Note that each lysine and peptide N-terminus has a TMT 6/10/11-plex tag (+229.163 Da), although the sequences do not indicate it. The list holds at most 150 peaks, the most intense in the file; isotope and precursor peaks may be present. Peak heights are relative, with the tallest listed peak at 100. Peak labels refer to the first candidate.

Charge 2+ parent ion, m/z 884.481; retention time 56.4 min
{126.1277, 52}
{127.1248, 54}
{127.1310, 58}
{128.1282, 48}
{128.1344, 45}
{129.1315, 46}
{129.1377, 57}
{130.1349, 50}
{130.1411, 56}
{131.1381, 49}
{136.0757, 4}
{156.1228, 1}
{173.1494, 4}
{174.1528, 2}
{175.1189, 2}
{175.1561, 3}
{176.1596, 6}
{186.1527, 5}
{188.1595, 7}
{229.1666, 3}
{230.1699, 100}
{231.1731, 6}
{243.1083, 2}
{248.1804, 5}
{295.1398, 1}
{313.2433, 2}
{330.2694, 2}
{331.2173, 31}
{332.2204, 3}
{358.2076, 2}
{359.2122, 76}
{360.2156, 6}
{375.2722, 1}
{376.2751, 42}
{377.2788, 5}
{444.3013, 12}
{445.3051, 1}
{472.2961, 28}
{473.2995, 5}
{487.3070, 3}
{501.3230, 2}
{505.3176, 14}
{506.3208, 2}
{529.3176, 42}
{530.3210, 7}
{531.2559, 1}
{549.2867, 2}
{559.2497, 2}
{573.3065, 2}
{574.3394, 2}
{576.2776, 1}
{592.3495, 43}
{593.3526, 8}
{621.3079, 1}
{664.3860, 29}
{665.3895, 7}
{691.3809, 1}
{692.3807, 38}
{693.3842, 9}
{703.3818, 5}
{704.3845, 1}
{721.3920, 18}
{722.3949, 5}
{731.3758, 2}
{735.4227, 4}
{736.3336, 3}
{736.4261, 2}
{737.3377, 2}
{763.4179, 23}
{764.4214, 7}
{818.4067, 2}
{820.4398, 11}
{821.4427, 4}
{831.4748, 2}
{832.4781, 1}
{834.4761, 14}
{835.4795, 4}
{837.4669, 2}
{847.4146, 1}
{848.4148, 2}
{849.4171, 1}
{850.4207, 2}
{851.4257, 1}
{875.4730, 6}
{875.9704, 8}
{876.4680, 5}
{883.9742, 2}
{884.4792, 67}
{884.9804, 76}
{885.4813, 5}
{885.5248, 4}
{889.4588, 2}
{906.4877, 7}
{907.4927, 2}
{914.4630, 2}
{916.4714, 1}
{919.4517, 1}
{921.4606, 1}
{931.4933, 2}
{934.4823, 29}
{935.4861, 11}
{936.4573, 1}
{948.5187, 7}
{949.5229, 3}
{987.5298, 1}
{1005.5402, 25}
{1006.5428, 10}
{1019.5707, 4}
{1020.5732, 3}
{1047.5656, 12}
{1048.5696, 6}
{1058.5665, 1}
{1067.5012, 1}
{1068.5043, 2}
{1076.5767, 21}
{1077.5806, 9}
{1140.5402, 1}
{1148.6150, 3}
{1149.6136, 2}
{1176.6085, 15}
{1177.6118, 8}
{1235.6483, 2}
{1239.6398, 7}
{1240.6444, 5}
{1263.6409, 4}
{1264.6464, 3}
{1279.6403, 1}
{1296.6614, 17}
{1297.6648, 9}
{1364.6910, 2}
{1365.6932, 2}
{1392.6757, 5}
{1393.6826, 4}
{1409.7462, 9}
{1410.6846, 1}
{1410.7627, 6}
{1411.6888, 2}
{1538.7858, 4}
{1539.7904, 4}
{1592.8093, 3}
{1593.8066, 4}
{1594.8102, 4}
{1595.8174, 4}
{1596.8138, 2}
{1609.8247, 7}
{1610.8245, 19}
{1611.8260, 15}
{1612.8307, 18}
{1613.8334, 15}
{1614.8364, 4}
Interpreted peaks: 376.28 [y1 +K] | 505.32 [y2 +E] | 592.35 [y3 +S] | 721.39 [y4 +E] | 834.48 [y5 +L] | 948.52 [y6 +N] | 1005.54 [y7 +G] | 1076.58 [y8 +A] | 1239.64 [y9 +Y] | 1296.66 [y10 +G] | 1409.75 [y11 +L] | 359.21 [b1 +E] | 472.30 [b2 +L] | 529.32 [b3 +G] | 692.38 [b4 +Y] | 763.42 [b5 +A] | 820.44 [b6 +G] | 934.48 [b7 +N] | 1047.57 [b8 +L] | 1176.61 [b9 +E] | 1263.64 [b10 +S] | 1392.68 [b11 +E] | 487.31 [y2-H2O] | 574.34 [y3-H2O] | 703.38 [y4-H2O] | 931.49 [y6-NH3] | 987.53 [y7-H2O] | 1058.57 [y8-H2O] | 1279.64 [y10-NH3] | 916.47 [b7-H2O] | 331.22 [a1] | 444.30 [a2] | 501.32 [a3] | 664.39 [a4] | 735.42 [a5] | 906.49 [a7] | 1019.57 [a8] | 1148.62 [a9] | 1235.65 [a10] | 1364.69 [a11] | 875.47 [parent-H2O++] | 875.97 [parent-NH3++] | 884.48 [parent++] | 243.11 [internal AGN] | 136.08 [imm. Y] | 230.17 [whole tag] | 126.13 [tag reporter] | 127.12 [tag reporter] | 127.13 [tag reporter] | 128.13 [tag reporter] | 128.13 [tag reporter] | 129.13 [tag reporter] | 129.14 [tag reporter] | 130.13 [tag reporter] | 130.14 [tag reporter] | 131.14 [tag reporter] | 231.17 [whole tag M+1] | 332.22 [a1 M+1] | 360.22 [b1 M+1] | 377.28 [y1 M+1] | 445.31 [a2 M+1] | 473.30 [b2 M+1] | 506.32 [y2 M+1] | 530.32 [b3 M+1] | 593.35 [y3 M+1] | 665.39 [a4 M+1] | 693.38 [b4 M+1] | 704.38 [y4-H2O M+1] | 722.39 [y4 M+1] | 736.43 [a5 M+1] | 764.42 [b5 M+1] | 821.44 [b6 M+1] | 835.48 [y5 M+1] | 876.47 [parent-NH3++ M+1] | 884.98 [parent++ M+1] | 885.48 [parent++ M+2] | 907.49 [a7 M+1] | 935.49 [b7 M+1] | 949.52 [y6 M+1] | 1006.54 [y7 M+1] | 1020.57 [a8 M+1] | 1048.57 [b8 M+1] | 1077.58 [y8 M+1] | 1149.61 [a9 M+1] | 1177.61 [b9 M+1] | 1240.64 [y9 M+1] | 1264.65 [b10 M+1] | 1297.66 [y10 M+1] | 1365.69 [a11 M+1] | 1393.68 [b11 M+1]
Candidates:
1) ELGYAGNLESEK	99%
Modified residues: only the fixed ones | Molecular formula: C72[13C]8H128N16[15N]2O26 | Calculated mass: 1766.9456 Da | Explained intensity: 88% | Bonds covered: 11 of 11 | From protein: carboxylesterase (gas, Q8IGQ2) | Position in protein: 267-278 | Neutral mass: 1766.947 Da | Stretches of unproven order: none

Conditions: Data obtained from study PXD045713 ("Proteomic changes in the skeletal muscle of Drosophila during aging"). Sample source (organism): Drosophila melanogaster. Experimental condition: run type: fraction series; strain: w1118; material: thorax (skeletal muscle), male; mixed conditions: age 1 week and 8 weeks; fraction: 8. For digestion, trypsin was used. The instrument in this experiment was Orbitrap Fusion; ions were fragmented by HCD.